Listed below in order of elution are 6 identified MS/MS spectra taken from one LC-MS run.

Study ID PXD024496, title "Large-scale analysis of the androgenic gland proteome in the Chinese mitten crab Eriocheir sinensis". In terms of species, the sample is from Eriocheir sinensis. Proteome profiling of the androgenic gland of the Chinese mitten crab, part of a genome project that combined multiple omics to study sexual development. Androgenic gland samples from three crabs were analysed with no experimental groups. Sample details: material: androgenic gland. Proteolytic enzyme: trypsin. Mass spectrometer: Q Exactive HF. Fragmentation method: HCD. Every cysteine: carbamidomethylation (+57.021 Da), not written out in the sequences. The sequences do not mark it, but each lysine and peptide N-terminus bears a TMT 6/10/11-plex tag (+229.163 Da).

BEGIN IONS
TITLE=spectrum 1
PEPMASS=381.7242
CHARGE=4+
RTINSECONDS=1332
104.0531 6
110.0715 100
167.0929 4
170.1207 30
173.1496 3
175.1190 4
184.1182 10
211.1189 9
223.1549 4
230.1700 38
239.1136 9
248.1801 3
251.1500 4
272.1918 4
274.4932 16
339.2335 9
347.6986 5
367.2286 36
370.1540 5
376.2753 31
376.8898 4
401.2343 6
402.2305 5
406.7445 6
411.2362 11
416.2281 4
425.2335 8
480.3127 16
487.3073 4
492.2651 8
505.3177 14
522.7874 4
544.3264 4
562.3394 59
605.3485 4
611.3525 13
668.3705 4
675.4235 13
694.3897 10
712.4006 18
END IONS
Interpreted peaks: [(376.2753, "y1+"), (505.3177, "y2+"), (562.3394, "y3+"), (675.4235, "y4+"), (406.7445, "y5++"), (522.7874, "y7++"), (367.2286, "b1+"), (184.1182, "b1++"), (480.3127, "b2+"), (611.3525, "b3+"), (712.4006, "b4+"), (425.2335, "b5++"), (487.3073, "y2-H2O+"), (544.3264, "y3-H2O+"), (694.3897, "b4-H2O+"), (347.6986, "b4-H2O++"), (416.2281, "b5-H2O++"), (339.2335, "a1+"), (211.1189, "TH-CO internal"), (223.1549, "HL-CO internal"), (239.1136, "TH internal"), (251.1500, "HL internal"), (370.1540, "MTH internal"), (104.0531, "immonium M"), (110.0715, "immonium H"), (230.1700, "intact tag")]
Proposed sequence: HLMTHLGEK, high, 99%

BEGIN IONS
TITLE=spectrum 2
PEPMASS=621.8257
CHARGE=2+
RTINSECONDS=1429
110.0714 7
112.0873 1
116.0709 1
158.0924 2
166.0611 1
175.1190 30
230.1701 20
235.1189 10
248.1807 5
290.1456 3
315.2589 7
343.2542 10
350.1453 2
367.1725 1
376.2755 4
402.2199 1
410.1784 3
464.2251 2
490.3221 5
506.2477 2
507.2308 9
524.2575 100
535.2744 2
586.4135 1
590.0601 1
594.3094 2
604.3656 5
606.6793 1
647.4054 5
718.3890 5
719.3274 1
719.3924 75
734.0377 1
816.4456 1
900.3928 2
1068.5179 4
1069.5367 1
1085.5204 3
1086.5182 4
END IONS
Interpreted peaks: [(175.1190, "y1+"), (290.1456, "y2+"), (524.2575, "y4+"), (900.3928, "y7+"), (343.2542, "b1+"), (490.3221, "b2+"), (604.3656, "b3+"), (719.3924, "b4+"), (816.4456, "b5+"), (158.0924, "y1-NH3+"), (410.1784, "y3-NH3+"), (506.2477, "y4-H2O+"), (507.2308, "y4-NH3+"), (315.2589, "a1+"), (235.1189, "PH internal"), (350.1453, "DPH internal"), (110.0714, "immonium H"), (112.0873, "immonium R-NH3"), (230.1701, "intact tag")]
Proposed sequence: LFNDPHDR, high, 98%

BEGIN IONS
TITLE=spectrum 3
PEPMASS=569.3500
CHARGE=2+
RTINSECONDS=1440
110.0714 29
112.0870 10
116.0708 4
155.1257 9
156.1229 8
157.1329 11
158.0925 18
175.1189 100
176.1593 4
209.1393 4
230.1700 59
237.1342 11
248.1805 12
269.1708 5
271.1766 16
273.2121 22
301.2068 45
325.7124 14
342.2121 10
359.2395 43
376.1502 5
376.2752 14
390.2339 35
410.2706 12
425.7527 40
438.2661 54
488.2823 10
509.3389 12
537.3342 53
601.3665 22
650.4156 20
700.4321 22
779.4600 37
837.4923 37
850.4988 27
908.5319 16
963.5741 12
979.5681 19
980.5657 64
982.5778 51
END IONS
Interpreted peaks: [(175.1189, "y1+"), (359.2395, "y3+"), (488.2823, "y4+"), (601.3665, "y5+"), (700.4321, "y6+"), (837.4923, "y7+"), (301.2068, "b1+"), (438.2661, "b2+"), (537.3342, "b3+"), (650.4156, "b4+"), (325.7124, "b4++"), (779.4600, "b5+"), (390.2339, "b5++"), (850.4988, "b6+"), (425.7527, "b6++"), (963.5741, "b7+"), (158.0925, "y1-NH3+"), (271.1766, "y2-NH3+"), (342.2121, "y3-NH3+"), (273.2121, "a1+"), (410.2706, "a2+"), (509.3389, "a3+"), (209.1393, "HV-CO internal"), (237.1342, "HV internal"), (110.0714, "immonium H"), (112.0870, "immonium R-NH3"), (230.1700, "intact tag")]
Proposed sequence: AHVIEALR, high, 99%

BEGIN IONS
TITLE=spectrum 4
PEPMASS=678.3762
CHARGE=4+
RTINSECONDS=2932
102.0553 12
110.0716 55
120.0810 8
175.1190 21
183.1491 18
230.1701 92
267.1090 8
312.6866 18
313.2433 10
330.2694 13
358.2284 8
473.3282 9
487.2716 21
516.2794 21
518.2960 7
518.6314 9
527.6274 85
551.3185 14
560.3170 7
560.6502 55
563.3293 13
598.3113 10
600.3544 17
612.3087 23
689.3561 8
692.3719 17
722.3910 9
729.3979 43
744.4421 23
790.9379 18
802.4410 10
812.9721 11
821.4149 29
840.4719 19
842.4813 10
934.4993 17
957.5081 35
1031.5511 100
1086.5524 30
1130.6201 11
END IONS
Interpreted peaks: [(175.1190, "y1+"), (563.3293, "y4+"), (692.3719, "y5+"), (821.4149, "y6+"), (934.4993, "y7+"), (1031.5511, "y8+"), (516.2794, "y8++"), (1130.6201, "y9+"), (744.4421, "y10++"), (812.9721, "y11++"), (358.2284, "b1+"), (487.2716, "b2+"), (600.3544, "b3+"), (729.3979, "b4+"), (842.4813, "b5+"), (957.5081, "b6+"), (1086.5524, "b7+"), (612.3087, "b8++"), (790.9379, "b9++"), (527.6274, "b9+++"), (840.4719, "b10++"), (560.6502, "b10+++"), (267.1090, "EH internal"), (102.0553, "immonium E"), (110.0716, "immonium H"), (120.0810, "immonium F"), (230.1701, "intact tag")]
Proposed sequence: QELELDEHKVPIEELFQR, high, 99%

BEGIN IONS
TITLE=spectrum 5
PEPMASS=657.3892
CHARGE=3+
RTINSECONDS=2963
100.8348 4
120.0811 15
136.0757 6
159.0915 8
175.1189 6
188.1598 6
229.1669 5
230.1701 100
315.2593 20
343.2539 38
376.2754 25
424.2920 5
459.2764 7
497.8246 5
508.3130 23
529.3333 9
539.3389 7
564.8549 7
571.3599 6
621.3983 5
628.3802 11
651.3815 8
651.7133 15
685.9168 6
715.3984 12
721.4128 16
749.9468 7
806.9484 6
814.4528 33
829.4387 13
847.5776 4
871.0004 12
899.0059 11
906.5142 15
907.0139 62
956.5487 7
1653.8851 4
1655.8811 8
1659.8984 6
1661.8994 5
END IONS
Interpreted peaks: [(376.2754, "y1+"), (847.5776, "y3+"), (424.2920, "y3++"), (497.8246, "y4++"), (571.3599, "y5++"), (628.3802, "y6++"), (721.4128, "y8++"), (814.4528, "y9++"), (343.2539, "b1+"), (529.3333, "b2+"), (715.3984, "b4+"), (829.4387, "b5+"), (315.2593, "a1+"), (651.3815, "precursor-H2O+++"), (651.7133, "precursor-NH3+++"), (120.0811, "immonium F"), (159.0915, "immonium W"), (230.1701, "intact tag")]
Proposed sequence: LWGENFFNKK, high, 99%

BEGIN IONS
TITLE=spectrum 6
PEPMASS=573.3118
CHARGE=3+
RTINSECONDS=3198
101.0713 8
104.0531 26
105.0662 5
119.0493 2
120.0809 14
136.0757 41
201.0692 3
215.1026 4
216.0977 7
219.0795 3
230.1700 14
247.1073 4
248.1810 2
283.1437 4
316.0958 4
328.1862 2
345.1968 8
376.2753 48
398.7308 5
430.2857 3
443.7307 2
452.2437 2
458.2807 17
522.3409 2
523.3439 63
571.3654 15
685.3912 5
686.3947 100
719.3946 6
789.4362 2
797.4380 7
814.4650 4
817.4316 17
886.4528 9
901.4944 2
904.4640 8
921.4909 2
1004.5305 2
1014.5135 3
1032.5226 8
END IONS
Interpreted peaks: [(376.2753, "y1+"), (523.3439, "y2+"), (814.4650, "y4+"), (901.4944, "y5+"), (345.1968, "b1+"), (458.2807, "b2+"), (571.3654, "b3+"), (686.3947, "b4+"), (817.4316, "b5+"), (904.4640, "b6+"), (1032.5226, "b7+"), (797.4380, "y4-NH3+"), (886.4528, "b6-H2O+"), (1014.5135, "b7-H2O+"), (430.2857, "a2+"), (789.4362, "a5+"), (1004.5305, "a7+"), (201.0692, "MS-H2O internal"), (216.0977, "SQ internal"), (219.0795, "MS internal"), (101.0713, "immonium Q"), (104.0531, "immonium M"), (120.0809, "immonium F"), (136.0757, "immonium Y"), (230.1700, "intact tag")]
Proposed sequence: DILDMSQYFK, high, 99%